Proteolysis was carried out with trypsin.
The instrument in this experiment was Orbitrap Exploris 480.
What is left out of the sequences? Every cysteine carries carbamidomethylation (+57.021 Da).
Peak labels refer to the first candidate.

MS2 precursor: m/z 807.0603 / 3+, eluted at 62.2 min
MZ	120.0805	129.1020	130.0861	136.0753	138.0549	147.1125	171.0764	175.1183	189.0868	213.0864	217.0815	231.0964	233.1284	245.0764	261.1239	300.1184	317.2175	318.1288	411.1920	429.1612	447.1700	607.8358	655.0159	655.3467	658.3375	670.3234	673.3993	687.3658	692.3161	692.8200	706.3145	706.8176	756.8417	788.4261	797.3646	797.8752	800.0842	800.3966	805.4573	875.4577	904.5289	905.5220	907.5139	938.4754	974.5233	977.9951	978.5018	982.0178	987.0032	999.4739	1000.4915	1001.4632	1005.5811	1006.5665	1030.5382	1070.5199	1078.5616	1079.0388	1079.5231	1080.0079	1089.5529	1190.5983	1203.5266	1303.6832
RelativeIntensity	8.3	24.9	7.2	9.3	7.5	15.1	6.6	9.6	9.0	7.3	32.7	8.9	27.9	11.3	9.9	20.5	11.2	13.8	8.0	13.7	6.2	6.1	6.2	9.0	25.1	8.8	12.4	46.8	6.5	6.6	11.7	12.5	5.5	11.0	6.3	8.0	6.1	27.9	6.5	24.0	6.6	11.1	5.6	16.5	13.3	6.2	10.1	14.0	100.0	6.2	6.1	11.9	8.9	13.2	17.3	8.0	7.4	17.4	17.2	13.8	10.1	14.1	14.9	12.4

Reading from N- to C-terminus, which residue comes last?
Arginine, written R.

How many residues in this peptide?
It has 22 residues.

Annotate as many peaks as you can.
y1 +R 175.1183, y6 673.3993, y7 +D 788.4261, y8 +S 875.4577, y9 +V 974.5233, y10 +D 1089.5529, y11 +T 1190.5983, y12 +L 1303.6832, y17++ 938.4754, y18++ +P 987.0032, b2 +TD 217.0815, b3 +T 318.1288, b4 +E 447.1700, y18-H2O++ 977.9951, b3-H2O 300.1184, b4-H2O 429.1612, a2 189.0868, internal-PPTDMK 670.3234, y18-H2O++ isotope 978.5018

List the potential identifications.
TDTEPPTDMKLTDVSDNAITVR
Confidence: secure, 99%